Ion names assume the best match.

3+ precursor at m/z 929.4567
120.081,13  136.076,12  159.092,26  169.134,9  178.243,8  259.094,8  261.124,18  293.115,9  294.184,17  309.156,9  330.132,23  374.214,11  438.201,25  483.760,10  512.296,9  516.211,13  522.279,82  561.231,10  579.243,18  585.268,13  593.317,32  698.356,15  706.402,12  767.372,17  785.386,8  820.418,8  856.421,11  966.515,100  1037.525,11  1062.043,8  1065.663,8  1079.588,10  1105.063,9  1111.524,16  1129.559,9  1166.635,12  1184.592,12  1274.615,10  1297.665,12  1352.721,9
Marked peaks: 120.081 -> immonium F; 136.076 -> immonium Y; 159.092 -> immonium W; 261.124 -> internal PY; 293.115 -> b2; 294.184 -> y2; 309.156 -> internal PPN; 438.201 -> internal PPNE; 483.760 -> y8++; 522.279 -> y4; 561.231 -> b5-H2O; 579.243 -> b5; 585.268 -> internal PPNEF; 593.317 -> y5; 698.356 -> internal PPNEFL; 706.402 -> y6; 966.515 -> y8; 1079.588 -> y9; 1166.635 -> y10; 1352.721 -> y11
Peptide call: YEQSAPPNEFLSAWSIPYIAPMFK
Est. probability: 90%
Chemical formula: C133H188N28O36S | Calculated mass: 2785.3462 Da | Error: +0.8 ppm | Explained intensity: 67% | Bond coverage: 10 of 23 | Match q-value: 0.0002 | Protein: IgGFc_binding domain-containing protein (dod-19, O61874) | Residues: 303-326

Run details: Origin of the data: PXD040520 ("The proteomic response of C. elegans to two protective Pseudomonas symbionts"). Sample: Caenorhabditis elegans. Sample details: material: whole body; genotype: wild type; treatment: Pseudomonas lurida MYb11; time: 12 h post L4 (young adult); medium: peptone-free medium plates. Protein cleavage by trypsin. Tandem mass spectra were obtained on Orbitrap Fusion Lumos by means of HCD fragmentation.